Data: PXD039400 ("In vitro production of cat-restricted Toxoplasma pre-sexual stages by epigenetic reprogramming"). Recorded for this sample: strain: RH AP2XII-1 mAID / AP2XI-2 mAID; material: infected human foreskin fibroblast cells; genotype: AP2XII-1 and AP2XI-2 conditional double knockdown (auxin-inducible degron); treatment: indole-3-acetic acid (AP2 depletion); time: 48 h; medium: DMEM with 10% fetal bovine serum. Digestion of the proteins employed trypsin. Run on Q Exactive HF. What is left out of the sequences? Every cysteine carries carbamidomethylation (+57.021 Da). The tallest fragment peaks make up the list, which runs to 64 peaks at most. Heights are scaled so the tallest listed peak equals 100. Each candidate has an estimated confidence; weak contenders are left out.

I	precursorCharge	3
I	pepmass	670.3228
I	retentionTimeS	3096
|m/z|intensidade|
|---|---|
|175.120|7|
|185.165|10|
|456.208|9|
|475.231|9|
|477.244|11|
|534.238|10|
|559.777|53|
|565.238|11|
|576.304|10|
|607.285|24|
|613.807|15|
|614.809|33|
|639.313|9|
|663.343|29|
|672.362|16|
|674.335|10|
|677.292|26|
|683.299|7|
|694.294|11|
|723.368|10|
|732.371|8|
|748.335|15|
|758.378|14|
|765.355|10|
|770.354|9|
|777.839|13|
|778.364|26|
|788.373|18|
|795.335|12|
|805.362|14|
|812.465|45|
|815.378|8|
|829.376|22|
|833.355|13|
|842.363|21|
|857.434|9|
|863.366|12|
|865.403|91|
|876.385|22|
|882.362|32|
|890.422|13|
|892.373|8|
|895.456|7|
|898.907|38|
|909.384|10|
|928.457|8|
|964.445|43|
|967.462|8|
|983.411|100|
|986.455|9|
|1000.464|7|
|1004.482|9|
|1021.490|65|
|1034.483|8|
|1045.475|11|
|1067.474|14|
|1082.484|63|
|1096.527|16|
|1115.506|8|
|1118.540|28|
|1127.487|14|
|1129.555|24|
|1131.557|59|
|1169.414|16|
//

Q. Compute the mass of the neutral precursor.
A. Computed: 2007.947 Da. Method: (m/z − 1.00728) × 3.

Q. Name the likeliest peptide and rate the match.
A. VIIEGDDGKVTSTETECR [almost certain]

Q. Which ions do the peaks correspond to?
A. y8 983.411; y9 1082.484; y16++ 898.907; y7 882.362; y15++ 842.363; y15-H2O++ 833.355; y14++ 777.839; y6 795.335; y4 565.238; y5 694.294; a2 185.165; y12-NH3++ 683.299; y1 175.120

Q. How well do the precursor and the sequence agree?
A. A theoretical m/z of 670.3212 puts the error at +2.3 ppm.